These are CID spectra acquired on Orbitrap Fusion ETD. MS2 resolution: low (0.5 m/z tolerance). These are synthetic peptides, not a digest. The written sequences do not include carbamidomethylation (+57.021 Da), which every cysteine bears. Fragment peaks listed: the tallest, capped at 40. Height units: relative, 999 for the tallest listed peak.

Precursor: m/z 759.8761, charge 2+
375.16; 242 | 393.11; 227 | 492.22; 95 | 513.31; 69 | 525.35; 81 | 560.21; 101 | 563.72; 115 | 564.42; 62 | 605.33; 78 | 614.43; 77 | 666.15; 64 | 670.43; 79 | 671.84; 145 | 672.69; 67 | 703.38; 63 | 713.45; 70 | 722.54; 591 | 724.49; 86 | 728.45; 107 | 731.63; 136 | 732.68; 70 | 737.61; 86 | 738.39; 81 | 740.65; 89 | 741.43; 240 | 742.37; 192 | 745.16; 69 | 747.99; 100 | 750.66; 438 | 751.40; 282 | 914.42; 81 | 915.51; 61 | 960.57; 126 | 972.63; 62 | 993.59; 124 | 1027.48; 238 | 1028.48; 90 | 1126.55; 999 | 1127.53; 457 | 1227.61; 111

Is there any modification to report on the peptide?
No, there is none to report.

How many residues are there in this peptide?
Residue count: 14.

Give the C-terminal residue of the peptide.
Residue: glycine (G).

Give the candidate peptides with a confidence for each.
SAQFEHTLLVTDTG
Match confidence: very high

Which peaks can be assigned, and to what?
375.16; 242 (y4-H2O) | 393.11; 227 (y4) | 492.22; 95 (y5) | 513.31; 69 (?) | 525.35; 81 (?) | 560.21; 101 (?) | 563.72; 115 (?) | 564.42; 62 (?) | 605.33; 78 (y6) | 614.43; 77 (b11²⁺) | 666.15; 64 (?) | 670.43; 79 (?) | 671.84; 145 (b12²⁺ or y12-H2O²⁺) | 672.69; 67 (?) | 703.38; 63 (?) | 713.45; 70 (?) | 722.54; 591 (b13²⁺) | 724.49; 86 (?) | 728.45; 107 (?) | 731.63; 136 (?) | 732.68; 70 (?) | 737.61; 86 (?) | 738.39; 81 (?) | 740.65; 89 (?) | 741.43; 240 (?) | 742.37; 192 (?) | 745.16; 69 (?) | 747.99; 100 (?) | 750.66; 438 (precursor-H2O²⁺) | 751.40; 282 (?) | 914.42; 81 (b8) | 915.51; 61 (b8 13C) | 960.57; 126 (?) | 972.63; 62 (?) | 993.59; 124 (?) | 1027.48; 238 (b9) | 1028.48; 90 (b9 13C) | 1126.55; 999 (b10) | 1127.53; 457 (b10 13C) | 1227.61; 111 (b11)

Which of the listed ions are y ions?
y4, y5 and y6.